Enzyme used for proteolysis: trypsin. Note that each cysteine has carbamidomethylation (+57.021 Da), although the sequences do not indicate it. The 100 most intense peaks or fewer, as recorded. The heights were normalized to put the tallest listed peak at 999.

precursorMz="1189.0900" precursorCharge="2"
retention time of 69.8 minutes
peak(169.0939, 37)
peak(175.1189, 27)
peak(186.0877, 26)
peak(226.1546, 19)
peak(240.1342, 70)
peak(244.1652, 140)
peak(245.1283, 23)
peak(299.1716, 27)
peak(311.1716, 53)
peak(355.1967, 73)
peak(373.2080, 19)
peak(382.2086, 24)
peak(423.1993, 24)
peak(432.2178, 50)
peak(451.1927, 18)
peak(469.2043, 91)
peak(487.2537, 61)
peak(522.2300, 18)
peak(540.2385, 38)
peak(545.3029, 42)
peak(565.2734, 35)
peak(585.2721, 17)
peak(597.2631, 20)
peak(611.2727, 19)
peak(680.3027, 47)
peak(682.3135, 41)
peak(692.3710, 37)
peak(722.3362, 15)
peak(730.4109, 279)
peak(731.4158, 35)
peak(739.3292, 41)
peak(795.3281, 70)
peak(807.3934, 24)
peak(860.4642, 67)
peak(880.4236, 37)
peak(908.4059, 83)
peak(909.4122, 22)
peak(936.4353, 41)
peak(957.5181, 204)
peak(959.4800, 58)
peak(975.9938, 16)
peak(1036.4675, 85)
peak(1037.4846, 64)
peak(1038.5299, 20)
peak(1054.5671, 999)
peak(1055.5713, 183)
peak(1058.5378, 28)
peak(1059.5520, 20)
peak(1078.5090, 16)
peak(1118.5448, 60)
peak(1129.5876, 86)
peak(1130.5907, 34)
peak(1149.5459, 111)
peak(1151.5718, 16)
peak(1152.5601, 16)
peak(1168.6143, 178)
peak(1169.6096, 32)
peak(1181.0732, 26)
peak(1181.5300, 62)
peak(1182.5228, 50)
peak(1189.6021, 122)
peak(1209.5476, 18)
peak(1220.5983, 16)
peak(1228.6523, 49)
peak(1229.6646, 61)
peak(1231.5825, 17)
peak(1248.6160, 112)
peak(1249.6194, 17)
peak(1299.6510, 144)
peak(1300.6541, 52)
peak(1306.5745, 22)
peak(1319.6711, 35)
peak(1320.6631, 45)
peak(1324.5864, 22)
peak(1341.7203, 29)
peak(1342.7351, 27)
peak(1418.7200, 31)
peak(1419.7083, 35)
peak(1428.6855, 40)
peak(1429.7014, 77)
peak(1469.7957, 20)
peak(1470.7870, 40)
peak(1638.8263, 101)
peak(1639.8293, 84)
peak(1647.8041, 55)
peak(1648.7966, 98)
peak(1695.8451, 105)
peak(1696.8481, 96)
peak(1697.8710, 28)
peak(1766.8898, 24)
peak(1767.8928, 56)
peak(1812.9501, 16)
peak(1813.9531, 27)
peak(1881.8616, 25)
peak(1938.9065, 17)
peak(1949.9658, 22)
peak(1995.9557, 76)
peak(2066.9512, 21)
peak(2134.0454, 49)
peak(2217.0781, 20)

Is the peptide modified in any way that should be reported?
The answer is no.

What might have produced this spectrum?
AAPAAGGDAGPLEMNPPPAFIQER (99%)

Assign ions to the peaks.
* 175.1189 = y1
* 240.1342 = b3
* 311.1716 = b4
* 382.2086 = b5
* 432.2178 = y3
* 469.2043 = internal PAAGGD
* 545.3029 = y4
* 585.2721 = internal PLEMN
* 611.2727 = b8
* 682.3135 = b9
* 692.3710 = y5
* 739.3292 = b10
* 860.4642 = y7
* 957.5181 = y8
* 1054.5671 = y9
* 1055.5713 = y9 13C
* 1078.5090 = b13
* 1151.5718 = y10-NH3
* 1168.6143 = y10
* 1169.6096 = y10 13C
* 1209.5476 = b14
* 1299.6510 = y11
* 1300.6541 = y11 13C
* 1306.5745 = b15-NH3
* 1428.6855 = y12
* 1638.8263 = y14
* 1639.8293 = y14 13C
* 1695.8451 = y15
* 1696.8481 = y15 13C
* 1766.8898 = y16
* 1995.9557 = y19
* 2217.0781 = y22-H2O
Another precursor seems to contribute: NAIEHDDIQIVAVNDPFIEPK, charge 2, m/z 1189.10; its peaks: b2 186.0877, y2 244.1652, b3 299.1716, y3 373.2080, b5 565.2734, b6 680.3027, y6 730.4109, b7 795.3281, b8 908.4059, y8 959.4800, b9 1036.4675, y10 1129.5876, b10 1149.5459, y11 1228.6523, b11 1248.6160, b13 1418.7200, y13 1469.7957, b15 1647.8041, b19 2134.0454